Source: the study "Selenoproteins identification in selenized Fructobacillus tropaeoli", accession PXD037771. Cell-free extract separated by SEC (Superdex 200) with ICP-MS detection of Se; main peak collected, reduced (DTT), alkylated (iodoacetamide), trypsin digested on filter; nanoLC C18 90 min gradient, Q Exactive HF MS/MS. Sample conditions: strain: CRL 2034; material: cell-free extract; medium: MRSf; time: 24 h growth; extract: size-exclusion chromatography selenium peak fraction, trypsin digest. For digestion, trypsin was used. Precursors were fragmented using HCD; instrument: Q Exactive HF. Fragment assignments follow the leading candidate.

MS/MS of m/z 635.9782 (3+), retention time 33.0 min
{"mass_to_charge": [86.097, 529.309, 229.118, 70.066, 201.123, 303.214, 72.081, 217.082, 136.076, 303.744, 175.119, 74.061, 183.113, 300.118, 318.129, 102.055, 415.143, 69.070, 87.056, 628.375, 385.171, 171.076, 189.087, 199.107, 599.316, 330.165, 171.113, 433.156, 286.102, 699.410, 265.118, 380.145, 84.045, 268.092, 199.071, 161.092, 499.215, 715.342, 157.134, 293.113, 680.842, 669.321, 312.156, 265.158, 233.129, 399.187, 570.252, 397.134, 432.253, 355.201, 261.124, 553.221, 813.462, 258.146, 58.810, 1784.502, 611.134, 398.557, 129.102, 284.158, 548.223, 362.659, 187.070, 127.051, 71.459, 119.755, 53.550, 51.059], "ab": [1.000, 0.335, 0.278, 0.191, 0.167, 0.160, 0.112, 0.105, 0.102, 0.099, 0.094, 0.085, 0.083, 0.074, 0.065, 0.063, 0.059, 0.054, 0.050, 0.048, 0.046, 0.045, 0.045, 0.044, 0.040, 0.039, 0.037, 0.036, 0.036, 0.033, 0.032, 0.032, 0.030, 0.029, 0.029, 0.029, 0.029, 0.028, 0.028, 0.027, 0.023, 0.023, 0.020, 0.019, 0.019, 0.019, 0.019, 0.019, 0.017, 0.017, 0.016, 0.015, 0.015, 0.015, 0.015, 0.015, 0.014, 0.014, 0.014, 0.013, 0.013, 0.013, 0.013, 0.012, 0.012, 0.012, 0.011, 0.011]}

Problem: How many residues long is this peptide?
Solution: Residues: 17.

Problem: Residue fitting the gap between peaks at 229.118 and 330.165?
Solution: The two peaks differ by 101.047; this matches threonine (T), residue mass 101.048.

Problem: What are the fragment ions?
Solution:
175.119	y1 +R
303.214	y2 +K
432.253	y3 +E
529.309	y4 +P
265.158	y4++
628.375	y5 +V
699.410	y6 +A
813.462	y7 +N
599.316	y11++
680.842	y12++ +Y
229.118	b2 +ID
330.165	b3 +T
312.156	b3-H2O
399.187	b4-H2O
201.123	a2
161.092	internal-TS-CO
171.076	internal-TS-H2O
171.113	internal-AV
187.070	internal-GE
189.087	internal-TS
199.071	internal-DT-H2O
199.107	internal-PT
217.082	internal-DT
233.129	internal-YP-CO
258.146	internal-EK
261.124	internal-YP
265.118	internal-EY-CO
293.113	internal-EY
300.118	internal-TSE-H2O
318.129	internal-TSE
380.145	internal-SEY
385.171	internal-PTGE
433.156	internal-DTSE
499.215	internal-PTGEN
570.252	internal-PTGENA
70.066	immonium P
72.081	immonium V
74.061	immonium T
84.045	immonium E-H2O
86.097	immonium L/I
87.056	immonium N
102.055	immonium E
136.076	immonium Y

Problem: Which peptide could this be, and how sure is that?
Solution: IDTSEYPTGENAVPEKR, probability 99%

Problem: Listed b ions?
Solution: b2 and b3.

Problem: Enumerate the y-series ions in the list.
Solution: y1, y2, y3, y4, y5, y6, y7, y11 and y12.

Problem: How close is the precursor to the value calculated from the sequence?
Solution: +0.6 ppm, based on a calculated m/z of 635.9778.

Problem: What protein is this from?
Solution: Small membrane protein (FTRO_0020100, A0A3F3GZ73), residues 22 to 38.